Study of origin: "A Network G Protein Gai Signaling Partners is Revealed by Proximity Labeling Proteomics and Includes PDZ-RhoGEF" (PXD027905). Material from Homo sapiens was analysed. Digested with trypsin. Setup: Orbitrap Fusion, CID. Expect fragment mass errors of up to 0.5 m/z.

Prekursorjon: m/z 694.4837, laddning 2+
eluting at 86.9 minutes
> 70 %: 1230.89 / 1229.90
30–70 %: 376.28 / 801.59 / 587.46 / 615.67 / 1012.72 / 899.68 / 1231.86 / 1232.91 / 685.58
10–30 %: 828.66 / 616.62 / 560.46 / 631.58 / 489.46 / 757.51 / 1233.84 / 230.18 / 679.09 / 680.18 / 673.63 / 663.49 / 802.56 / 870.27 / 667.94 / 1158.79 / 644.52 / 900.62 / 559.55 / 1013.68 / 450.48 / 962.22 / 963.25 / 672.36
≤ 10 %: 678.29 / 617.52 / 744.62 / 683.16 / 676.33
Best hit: (tmt)-K(tmt)GLAAIK(tmt) (almost certain, 99%)
Modifications: a TMT 6/10/11-plex tag on the N-terminus, a TMT 6/10/11-plex tag on K1 and a TMT 6/10/11-plex tag on K7; Calculated monoisotopic mass: 1386.9531 Da; Mass error: -0.2 ppm; Matched intensity: 48%; Bonds covered: 6 of 6; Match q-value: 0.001; Protein: Trifunctional purine biosynthetic protein adenosine-3 (GART, P22102); Species: Homo sapiens; Precursor neutral mass: 1386.953 Da; Residues the ladder does not order: none
Labelled peaks: 376.28 (y1), 801.59 (y6), 587.46 (b1), 1012.72 (b6), 899.68 (b5), 685.58 (parent-H2O++), 828.66 (b4), 560.46 (y3), 631.58 (y4), 489.46 (y2), 757.51 (b3), 802.56 (y6 M+1), 644.52 (b2), 900.62 (b5 M+1), 559.55 (a1), 1013.68 (b6 M+1), 450.48 (b5++), 744.62 (y5)